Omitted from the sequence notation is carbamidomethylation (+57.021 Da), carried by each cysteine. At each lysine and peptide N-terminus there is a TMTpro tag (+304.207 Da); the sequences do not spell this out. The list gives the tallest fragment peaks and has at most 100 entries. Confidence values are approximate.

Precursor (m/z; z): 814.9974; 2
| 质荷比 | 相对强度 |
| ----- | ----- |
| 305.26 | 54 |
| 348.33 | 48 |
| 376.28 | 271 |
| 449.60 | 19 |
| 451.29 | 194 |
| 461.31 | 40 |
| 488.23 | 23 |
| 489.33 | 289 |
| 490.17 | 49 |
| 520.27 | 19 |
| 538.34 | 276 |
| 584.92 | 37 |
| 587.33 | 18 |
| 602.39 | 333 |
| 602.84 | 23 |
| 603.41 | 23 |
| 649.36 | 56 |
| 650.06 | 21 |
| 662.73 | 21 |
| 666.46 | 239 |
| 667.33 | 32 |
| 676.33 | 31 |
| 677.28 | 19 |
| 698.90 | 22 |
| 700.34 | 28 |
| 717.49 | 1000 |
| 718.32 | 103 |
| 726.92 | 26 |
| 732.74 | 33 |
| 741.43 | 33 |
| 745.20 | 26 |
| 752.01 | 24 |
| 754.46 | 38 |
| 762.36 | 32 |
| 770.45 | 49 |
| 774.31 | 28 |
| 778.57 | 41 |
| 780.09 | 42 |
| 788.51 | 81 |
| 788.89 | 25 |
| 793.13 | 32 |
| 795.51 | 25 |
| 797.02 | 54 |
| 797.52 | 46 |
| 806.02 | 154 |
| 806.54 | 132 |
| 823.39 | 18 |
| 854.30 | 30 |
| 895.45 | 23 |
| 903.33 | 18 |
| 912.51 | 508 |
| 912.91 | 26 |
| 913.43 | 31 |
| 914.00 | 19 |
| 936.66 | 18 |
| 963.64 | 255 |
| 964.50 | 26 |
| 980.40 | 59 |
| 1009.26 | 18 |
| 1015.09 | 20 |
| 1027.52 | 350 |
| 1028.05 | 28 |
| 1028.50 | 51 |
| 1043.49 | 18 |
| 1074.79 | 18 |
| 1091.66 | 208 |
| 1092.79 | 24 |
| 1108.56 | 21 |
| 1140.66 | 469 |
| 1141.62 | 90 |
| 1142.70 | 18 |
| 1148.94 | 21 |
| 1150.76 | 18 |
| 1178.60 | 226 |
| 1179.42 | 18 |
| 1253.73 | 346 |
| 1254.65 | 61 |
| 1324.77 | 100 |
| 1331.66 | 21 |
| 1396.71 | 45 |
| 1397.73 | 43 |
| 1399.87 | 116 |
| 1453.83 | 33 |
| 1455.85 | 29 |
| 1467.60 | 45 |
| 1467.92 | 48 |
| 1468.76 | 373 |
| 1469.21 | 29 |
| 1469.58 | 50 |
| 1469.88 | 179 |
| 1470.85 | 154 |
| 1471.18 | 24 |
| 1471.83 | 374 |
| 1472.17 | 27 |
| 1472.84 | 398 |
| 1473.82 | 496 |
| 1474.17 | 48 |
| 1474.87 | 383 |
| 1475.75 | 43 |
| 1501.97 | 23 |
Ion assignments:
- y1 +K, 451.29
- y2 +S, 538.34
- y3 +Q, 666.46
- y5 +VF, 912.51
- y6 +D, 1027.52
- y7 +L, 1140.66
- y8 +I, 1253.73
- b1 +A, 376.28
- b2 +I, 489.33
- b3 +L, 602.39
- b4 +D, 717.49
- b6 +VF, 963.64
- b7 +Q, 1091.66
- b8 +S, 1178.60
- y3-17, 649.36
- y4-18, 795.51
- y5-17, 895.45
- a1, 348.33
- a2, 461.31
- a5, 788.51
- precursor-18^2, 806.02
- b2 isotope, 490.17
- y3 isotope, 667.33
- b4 isotope, 718.32
- b6 isotope, 964.50
- b7 isotope, 1092.79
- y7 isotope, 1141.62
- b8 isotope, 1179.42
- y8 isotope, 1254.65
Call: AILDVFQSK
Confidence in the match: very strong, 99%
Not ruled out: none
Mass error: +0.5 ppm | Share of listed intensity explained: 56% | Bonds covered: 7 of 8 | Neutral mass: 1627.980 Da

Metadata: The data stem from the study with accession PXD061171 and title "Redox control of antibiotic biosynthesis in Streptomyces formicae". The origin of the sample is Streptomyces formicae. Digestion was done with trypsin. Acquisition: CID on Orbitrap Eclipse. Fragment m/z values are accurate only to about 0.5.